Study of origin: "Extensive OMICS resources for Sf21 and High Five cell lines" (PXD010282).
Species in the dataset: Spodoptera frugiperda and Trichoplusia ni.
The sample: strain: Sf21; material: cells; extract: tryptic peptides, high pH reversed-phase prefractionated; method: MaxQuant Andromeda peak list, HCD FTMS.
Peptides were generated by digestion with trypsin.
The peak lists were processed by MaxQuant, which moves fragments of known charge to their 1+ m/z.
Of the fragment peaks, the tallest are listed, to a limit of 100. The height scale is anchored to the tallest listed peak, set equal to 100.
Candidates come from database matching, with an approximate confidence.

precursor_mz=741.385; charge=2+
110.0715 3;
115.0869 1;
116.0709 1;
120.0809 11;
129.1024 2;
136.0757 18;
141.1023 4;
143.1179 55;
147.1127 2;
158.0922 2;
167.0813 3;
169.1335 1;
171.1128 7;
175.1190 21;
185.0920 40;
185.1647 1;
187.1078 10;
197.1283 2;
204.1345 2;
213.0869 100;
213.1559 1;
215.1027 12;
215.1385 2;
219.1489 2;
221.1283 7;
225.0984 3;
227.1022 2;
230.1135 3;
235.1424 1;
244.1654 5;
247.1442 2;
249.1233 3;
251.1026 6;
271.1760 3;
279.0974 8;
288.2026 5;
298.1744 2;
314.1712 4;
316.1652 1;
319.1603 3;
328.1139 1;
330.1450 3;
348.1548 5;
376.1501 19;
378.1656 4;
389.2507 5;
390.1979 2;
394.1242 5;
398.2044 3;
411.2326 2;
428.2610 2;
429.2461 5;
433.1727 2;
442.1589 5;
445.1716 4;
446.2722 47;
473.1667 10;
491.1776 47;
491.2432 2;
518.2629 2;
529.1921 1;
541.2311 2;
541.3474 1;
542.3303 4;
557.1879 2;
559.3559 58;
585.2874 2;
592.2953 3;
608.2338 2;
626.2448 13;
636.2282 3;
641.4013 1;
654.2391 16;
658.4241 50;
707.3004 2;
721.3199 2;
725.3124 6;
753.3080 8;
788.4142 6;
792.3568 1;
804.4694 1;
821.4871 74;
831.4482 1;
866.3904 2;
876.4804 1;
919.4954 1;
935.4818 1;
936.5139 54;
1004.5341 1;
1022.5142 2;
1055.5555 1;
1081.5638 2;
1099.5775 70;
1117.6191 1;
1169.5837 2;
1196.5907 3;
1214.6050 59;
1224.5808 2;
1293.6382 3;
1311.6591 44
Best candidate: GIPDYDYVIGTLR - 99%
PTMs: none
Elemental formula: C68H104N16O21
Calculated mass: 1480.7562 Da
Bond coverage: 11 of 12
Observed mass: 1480.755 Da
Order not shown by the fragments: G1-I2
Annotated peaks:
136.0757	immonium Y
143.1179	a2
158.0922	y1-17
171.1128	b2
175.1190	y1
185.0920	PD-28 internal
197.1283	TL-18 internal
213.0869	PD internal
215.1385	TL internal
251.1026	DY-28 internal
271.1760	y2-17
279.0974	DY internal
288.2026	y2
376.1501	PDY internal
378.1656	DYV internal
389.2507	y3
394.1242	DYD internal
428.2610	y4-18
429.2461	y4-17
442.1589	YDY internal
446.2722	y4
491.1776	PDYD internal
541.2311	YDYV internal
541.3474	y5-18
542.3303	y5-17
557.1879	DYDY internal
559.3559	y5
641.4013	y6-17
654.2391	PDYDY internal
658.4241	y6
753.3080	PDYDYV internal
821.4871	y7
919.4954	y8-17
936.5139	y8
1081.5638	y9-18
1099.5775	y9
1196.5907	y10-18
1214.6050	y10
1293.6382	y11-18
1311.6591	y11